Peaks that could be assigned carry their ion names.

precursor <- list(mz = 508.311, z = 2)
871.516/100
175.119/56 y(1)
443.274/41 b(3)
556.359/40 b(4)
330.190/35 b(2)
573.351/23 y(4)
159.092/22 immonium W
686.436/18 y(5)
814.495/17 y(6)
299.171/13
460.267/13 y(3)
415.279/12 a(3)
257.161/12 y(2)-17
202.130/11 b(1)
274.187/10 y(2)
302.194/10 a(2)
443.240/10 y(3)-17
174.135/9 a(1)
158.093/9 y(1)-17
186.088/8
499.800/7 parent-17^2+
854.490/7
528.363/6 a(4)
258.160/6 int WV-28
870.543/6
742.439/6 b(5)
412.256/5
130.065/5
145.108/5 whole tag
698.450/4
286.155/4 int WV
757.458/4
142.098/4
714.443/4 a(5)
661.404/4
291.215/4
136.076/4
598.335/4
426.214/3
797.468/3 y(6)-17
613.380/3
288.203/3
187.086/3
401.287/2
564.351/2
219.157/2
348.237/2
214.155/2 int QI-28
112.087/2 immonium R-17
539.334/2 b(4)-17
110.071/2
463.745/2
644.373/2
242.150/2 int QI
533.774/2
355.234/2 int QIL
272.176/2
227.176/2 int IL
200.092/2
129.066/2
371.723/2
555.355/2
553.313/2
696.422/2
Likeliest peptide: [iTRAQ4plex]-GQILWVR 99%
Modifications: an iTRAQ 4-plex tag on the N-terminus
Chemical formula: C45[13C]3H78N13[15N]O10
Theoretical neutral mass: 1014.6096 Da
Intensity explained: 65%
Cleavages seen: 6 of 6
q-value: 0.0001
Source protein: Plasma membrane calcium-transporting ATPase 4 (Atp2b4, Q6Q477)

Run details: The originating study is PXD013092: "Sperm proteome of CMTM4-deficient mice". Biological source: Mus musculus. Sample conditions: material: sperm; itraq mix: Cmtm4 knockout and wild type. Proteolytic enzyme: trypsin. Acquired on Q Exactive.